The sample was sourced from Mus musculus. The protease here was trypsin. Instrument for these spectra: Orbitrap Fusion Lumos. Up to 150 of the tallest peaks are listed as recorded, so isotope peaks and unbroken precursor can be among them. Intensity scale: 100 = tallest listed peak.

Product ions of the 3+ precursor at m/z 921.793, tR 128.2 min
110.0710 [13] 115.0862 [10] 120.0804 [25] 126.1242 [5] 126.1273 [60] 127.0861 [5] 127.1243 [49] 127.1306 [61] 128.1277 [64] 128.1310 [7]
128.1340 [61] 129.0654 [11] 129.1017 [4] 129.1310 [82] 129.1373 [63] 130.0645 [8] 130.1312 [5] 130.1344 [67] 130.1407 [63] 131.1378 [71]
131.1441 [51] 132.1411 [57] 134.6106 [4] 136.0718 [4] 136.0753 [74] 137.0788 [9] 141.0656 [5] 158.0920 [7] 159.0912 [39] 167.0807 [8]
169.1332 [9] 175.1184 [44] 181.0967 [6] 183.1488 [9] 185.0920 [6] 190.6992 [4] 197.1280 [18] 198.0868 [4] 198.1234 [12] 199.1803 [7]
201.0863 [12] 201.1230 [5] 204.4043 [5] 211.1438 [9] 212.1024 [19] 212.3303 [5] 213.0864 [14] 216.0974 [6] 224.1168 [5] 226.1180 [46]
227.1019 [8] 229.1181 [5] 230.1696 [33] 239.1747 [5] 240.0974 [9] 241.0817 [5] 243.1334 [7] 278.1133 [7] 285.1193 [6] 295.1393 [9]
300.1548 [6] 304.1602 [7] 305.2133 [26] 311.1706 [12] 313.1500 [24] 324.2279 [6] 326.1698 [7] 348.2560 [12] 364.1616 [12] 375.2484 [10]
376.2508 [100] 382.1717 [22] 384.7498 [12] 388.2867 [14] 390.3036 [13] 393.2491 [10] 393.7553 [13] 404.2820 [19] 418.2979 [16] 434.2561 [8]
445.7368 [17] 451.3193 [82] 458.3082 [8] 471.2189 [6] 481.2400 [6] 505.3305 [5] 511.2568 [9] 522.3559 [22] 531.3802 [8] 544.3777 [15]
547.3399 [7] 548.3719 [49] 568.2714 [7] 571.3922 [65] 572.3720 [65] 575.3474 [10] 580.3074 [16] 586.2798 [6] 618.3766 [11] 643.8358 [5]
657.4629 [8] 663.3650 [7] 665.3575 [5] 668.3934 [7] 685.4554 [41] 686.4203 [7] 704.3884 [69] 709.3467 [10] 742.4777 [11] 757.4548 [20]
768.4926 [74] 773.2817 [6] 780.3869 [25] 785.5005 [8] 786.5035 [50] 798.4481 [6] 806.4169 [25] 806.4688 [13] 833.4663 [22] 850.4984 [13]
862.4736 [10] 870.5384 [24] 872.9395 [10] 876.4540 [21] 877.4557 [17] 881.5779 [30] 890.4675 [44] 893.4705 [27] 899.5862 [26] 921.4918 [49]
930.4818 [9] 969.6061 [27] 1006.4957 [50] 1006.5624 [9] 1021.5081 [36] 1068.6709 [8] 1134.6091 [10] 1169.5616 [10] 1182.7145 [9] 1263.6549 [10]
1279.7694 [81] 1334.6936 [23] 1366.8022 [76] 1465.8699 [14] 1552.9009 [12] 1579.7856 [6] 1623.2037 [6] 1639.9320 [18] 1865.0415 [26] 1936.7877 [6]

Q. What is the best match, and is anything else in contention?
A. [TMTpro]-VGNEWMYSSAAEQLLAEYIER, probability 0.99

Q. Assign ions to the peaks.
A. 126.1242 reporter ion, 126.1273 reporter ion, 127.1243 reporter ion, 127.1306 reporter ion, 128.1277 reporter ion, 128.1310 reporter ion, 128.1340 reporter ion, 129.1310 reporter ion, 129.1373 reporter ion, 130.1312 reporter ion, 130.1344 reporter ion, 130.1407 reporter ion, 131.1378 reporter ion, 131.1441 reporter ion, 132.1411 reporter ion, 136.0753 Imm-Y, 137.0788 Imm-Y 13C, 158.0920 y1-NH3, 159.0912 Imm-W, 175.1184 y1, 304.1602 y2, 305.2133 tag ion, 404.2820 b1, 575.3474 b3, 580.3074 y4, 704.3884 b4, 709.3467 y5, 780.3869 y6, 862.4736 a5, 890.4675 b5, 893.4705 y7, 1006.5624 y8, 1021.5081 b6, 1134.6091 y9, 1263.6549 y10, 1334.6936 y11, 1579.7856 y14

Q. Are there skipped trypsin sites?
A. No missed sites.